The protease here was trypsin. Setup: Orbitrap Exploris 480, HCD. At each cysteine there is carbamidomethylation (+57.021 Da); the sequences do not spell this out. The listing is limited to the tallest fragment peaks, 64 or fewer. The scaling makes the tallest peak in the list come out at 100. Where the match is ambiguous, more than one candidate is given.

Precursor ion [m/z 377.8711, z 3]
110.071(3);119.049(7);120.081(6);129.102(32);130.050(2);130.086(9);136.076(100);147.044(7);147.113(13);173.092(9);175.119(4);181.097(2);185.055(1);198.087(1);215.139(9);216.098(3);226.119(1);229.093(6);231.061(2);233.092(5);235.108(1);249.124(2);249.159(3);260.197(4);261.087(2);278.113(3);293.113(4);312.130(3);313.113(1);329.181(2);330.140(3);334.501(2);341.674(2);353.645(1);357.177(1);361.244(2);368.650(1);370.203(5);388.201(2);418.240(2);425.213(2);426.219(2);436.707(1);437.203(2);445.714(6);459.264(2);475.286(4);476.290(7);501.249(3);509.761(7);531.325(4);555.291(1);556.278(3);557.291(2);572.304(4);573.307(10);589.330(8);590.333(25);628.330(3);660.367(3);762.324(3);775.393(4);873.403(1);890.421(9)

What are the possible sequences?
IKDDEIRDK
Probability correct: 0.99

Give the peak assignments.
129.102,y1-H2O
130.086,y1-NH3
147.113,y1
388.201,y6++
418.240,y3
436.707,y7-H2O++
437.203,y7-NH3++
445.714,y7++
501.249,y8-NH3++
509.761,y8++
531.325,y4
660.367,y5
775.393,y6
890.421,y7

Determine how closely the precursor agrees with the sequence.
Referenced to the computed m/z of 377.8717, the error is -1.5 ppm.